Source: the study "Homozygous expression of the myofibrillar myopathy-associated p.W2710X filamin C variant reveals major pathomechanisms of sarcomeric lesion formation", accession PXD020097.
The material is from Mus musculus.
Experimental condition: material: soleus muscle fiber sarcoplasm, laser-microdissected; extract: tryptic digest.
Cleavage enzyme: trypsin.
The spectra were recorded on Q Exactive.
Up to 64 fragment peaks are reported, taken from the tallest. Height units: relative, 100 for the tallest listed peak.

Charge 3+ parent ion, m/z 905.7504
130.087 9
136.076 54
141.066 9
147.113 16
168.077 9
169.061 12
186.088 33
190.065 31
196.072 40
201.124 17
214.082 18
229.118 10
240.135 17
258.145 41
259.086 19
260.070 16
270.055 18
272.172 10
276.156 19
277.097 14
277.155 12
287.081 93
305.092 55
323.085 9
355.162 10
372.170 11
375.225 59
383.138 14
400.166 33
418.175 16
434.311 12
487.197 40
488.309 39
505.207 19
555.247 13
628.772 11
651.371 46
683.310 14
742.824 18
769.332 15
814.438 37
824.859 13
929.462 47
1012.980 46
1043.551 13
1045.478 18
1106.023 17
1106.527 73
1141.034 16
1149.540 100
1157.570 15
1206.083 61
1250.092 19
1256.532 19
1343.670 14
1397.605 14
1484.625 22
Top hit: [+57.0215]-C[+57.0215]SLSWGRPQEDGGADIDYYIVEK (prob. 75%); or another sequence or form (prob. 25%)
Ions assigned: 130.087: y1-NH3; 136.076: Y immonium; 147.113: y1; 186.088: GGA internal; 190.065: a1; 201.124: SL internal; 229.118: DI internal; 258.145: y2-H2O; 276.156: y2; 277.097: a2; 277.155: YI internal; 287.081: b2-H2O; 305.092: b2; 355.162: PQE internal; 375.225: y3; 400.166: b3-H2O; 418.175: b3; 487.197: b4-H2O; 488.309: y4; 505.207: b4; 555.247: IDYY internal; 651.371: y5; 814.438: y6; 929.462: y7; 1012.980: y18^2; 1106.023: y19^2; 1141.034: y20-NH3^2; 1149.540: y20^2; 1157.570: y9; 1206.083: y21^2